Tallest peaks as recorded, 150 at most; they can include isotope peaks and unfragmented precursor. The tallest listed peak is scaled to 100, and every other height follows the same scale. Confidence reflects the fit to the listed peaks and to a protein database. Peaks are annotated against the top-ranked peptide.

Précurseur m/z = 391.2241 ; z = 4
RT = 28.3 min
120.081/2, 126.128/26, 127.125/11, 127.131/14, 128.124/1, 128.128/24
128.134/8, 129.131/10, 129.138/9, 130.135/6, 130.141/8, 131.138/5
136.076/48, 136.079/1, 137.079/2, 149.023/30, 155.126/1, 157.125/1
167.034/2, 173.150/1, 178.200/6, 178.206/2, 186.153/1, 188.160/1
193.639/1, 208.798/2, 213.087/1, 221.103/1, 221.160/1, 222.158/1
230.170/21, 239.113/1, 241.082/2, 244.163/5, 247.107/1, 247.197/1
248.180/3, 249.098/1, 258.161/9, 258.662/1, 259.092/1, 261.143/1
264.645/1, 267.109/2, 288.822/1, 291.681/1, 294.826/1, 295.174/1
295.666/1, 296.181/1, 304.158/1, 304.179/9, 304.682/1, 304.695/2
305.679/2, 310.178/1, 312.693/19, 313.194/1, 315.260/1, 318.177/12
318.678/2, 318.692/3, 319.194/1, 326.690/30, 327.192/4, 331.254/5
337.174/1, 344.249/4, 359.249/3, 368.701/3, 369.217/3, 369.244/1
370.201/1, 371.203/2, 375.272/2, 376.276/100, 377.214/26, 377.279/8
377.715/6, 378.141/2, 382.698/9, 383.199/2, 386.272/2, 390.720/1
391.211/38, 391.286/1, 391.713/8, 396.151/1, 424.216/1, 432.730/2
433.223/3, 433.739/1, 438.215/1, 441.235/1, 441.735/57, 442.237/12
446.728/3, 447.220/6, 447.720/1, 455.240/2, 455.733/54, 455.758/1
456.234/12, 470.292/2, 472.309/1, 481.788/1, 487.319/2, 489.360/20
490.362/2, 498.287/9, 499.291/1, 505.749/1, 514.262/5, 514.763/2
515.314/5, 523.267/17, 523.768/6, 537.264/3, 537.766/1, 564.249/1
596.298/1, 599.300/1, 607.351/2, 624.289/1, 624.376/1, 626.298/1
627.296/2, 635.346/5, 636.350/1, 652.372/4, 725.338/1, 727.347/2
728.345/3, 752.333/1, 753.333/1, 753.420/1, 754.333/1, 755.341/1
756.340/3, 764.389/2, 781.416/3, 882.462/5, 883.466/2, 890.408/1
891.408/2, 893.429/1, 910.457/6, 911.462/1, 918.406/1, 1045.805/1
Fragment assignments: 126.128: tag reporter | 127.125: tag reporter | 127.131: tag reporter | 128.124: tag reporter | 128.128: tag reporter | 128.134: tag reporter | 129.131: tag reporter | 129.138: tag reporter | 130.135: tag reporter | 130.141: tag reporter | 131.138: tag reporter | 136.076: Y immonium | 137.079: Y immonium M+1 | 193.639: b1++ | 230.170: whole tag | 239.113: EH-CO internal | 241.082: EE-H2O internal | 249.098: EH-H2O internal | 258.161: b2++ | 258.662: b2++ M+1 | 259.092: EE internal | 261.143: b4+++ | 267.109: EH internal | 304.158: b5+++ | 318.177: b3-NH3++ | 318.678: b3-NH3++ M+1 | 326.690: b3++ | 327.192: b3++ M+1 | 359.249: y1-NH3 | 376.276: y1 | 377.279: y1 M+1 | 378.141: EHE-H2O internal | 382.698: b4-NH3++ | 383.199: b4-NH3++ M+1 | 386.272: b1 | 396.151: EHE internal | 446.728: b5-H2O++ | 447.220: b5-NH3++ | 447.720: b5-NH3++ M+1 | 455.733: b5++ | 455.758: y5++ | 456.234: b5++ M+1 | 487.319: a2 | 489.360: y2 | 490.362: y2 M+1 | 498.287: b2-NH3 | 499.291: b2-NH3 M+1 | 515.314: b2 | 537.264: b6++ | 537.766: b6++ M+1 | 624.376: a3 | 635.346: b3-NH3 | 636.350: b3-NH3 M+1 | 652.372: b3 | 753.420: a4 | 764.389: b4-NH3 | 781.416: b4 | 882.462: a5 | 883.466: a5 M+1 | 893.429: b5-NH3 | 910.457: b5 | 911.462: b5 M+1
Call: (+229.16)-REHEEYLK(+229.16)
Estimated probability: 0.99
Modified residues: a TMT 6/10/11-plex tag on the N-terminus and a TMT 6/10/11-plex tag on K8
Mass error: +0.5 ppm
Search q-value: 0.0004
Protein: DDRGK domain-containing protein 1 (Ddrgk1, Q80WW9)
Taxon: Mus musculus
Measured neutral mass: 1560.867 Da
Order not fixed by the main ion series: none

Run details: This sample is of Mus musculus origin. The sample: run type: fraction series; material: liver; genotype: Hlcs floxed; time: 24 h fasted; tmt mix: eGFP-injected control and iCre-injected Hlcs liver knockout; fraction: 19. Digestion enzyme: trypsin. Acquisition details: instrument Orbitrap Fusion Lumos, fragmentation HCD.